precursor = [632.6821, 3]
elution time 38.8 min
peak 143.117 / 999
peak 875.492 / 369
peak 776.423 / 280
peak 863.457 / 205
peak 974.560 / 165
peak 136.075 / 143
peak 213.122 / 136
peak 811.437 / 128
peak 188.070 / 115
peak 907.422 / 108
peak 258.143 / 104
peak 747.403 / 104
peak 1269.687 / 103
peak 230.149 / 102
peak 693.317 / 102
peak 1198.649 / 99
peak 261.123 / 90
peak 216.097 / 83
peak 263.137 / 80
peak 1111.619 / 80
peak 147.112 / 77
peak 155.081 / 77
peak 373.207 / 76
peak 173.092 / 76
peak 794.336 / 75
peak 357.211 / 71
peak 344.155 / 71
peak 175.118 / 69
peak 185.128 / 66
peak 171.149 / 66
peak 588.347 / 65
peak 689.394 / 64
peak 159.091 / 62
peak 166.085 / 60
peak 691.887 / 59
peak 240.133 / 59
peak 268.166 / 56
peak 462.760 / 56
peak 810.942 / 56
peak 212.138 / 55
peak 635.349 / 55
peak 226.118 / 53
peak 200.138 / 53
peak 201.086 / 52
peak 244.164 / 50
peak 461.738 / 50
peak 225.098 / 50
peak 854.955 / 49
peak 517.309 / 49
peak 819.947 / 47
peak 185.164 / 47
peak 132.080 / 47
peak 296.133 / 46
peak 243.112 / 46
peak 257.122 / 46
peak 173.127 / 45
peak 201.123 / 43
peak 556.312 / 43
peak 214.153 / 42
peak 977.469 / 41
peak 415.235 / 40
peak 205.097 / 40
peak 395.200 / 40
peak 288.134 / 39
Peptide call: [+57.0215]-LSQQIASHVVSTATQLR (prob. 75%)
Observed mass: 1895.024 Da
Matched peaks:
peak 143.117 / 999 (a1)
peak 875.492 / 369 (y8)
peak 776.423 / 280 (y7)
peak 863.457 / 205 (y16^2+)
peak 974.560 / 165 (y9)
peak 136.075 / 143 (unassigned)
peak 213.122 / 136 (unassigned)
peak 811.437 / 128 (y15-17^2+)
peak 188.070 / 115 (unassigned)
peak 907.422 / 108 (unassigned)
peak 258.143 / 104 (b2)
peak 747.403 / 104 (y14-17^2+)
peak 1269.687 / 103 (y12)
peak 230.149 / 102 (a2)
peak 693.317 / 102 (unassigned)
peak 1198.649 / 99 (y11)
peak 261.123 / 90 (unassigned)
peak 216.097 / 83 (SQ internal)
peak 263.137 / 80 (unassigned)
peak 1111.619 / 80 (y10)
peak 147.112 / 77 (unassigned)
peak 155.081 / 77 (TA-18 internal)
peak 373.207 / 76 (unassigned)
peak 173.092 / 76 (TA internal)
peak 794.336 / 75 (unassigned)
peak 357.211 / 71 (unassigned)
peak 344.155 / 71 (SQQ internal)
peak 175.118 / 69 (y1)
peak 185.128 / 66 (IA internal)
peak 171.149 / 66 (unassigned)
peak 588.347 / 65 (y5)
peak 689.394 / 64 (y6)
peak 159.091 / 62 (unassigned)
peak 166.085 / 60 (unassigned)
peak 691.887 / 59 (y13^2+)
peak 240.133 / 59 (b2-18)
peak 268.166 / 56 (unassigned)
peak 462.760 / 56 (unassigned)
peak 810.942 / 56 (y15-18^2+)
peak 212.138 / 55 (unassigned)
peak 635.349 / 55 (y12^2+)
peak 226.118 / 53 (unassigned)
peak 200.138 / 53 (unassigned)
peak 201.086 / 52 (unassigned)
peak 244.164 / 50 (unassigned)
peak 461.738 / 50 (b8^2+)
peak 225.098 / 50 (SH internal)
peak 854.955 / 49 (y16-17^2+)
peak 517.309 / 49 (y4)
peak 819.947 / 47 (y15^2+)
peak 185.164 / 47 (unassigned)
peak 132.080 / 47 (unassigned)
peak 296.133 / 46 (ASH internal)
peak 243.112 / 46 (unassigned)
peak 257.122 / 46 (QQ internal)
peak 173.127 / 45 (unassigned)
peak 201.123 / 43 (unassigned)
peak 556.312 / 43 (y10^2+)
peak 214.153 / 42 (unassigned)
peak 977.469 / 41 (unassigned)
peak 415.235 / 40 (unassigned)
peak 205.097 / 40 (unassigned)
peak 395.200 / 40 (ASHV internal)
peak 288.134 / 39 (unassigned)

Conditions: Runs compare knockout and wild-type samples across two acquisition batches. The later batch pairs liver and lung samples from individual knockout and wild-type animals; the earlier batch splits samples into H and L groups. Recorded for this sample: material: liver. Digestion: trypsin. MS2 fragmentation method: HCD.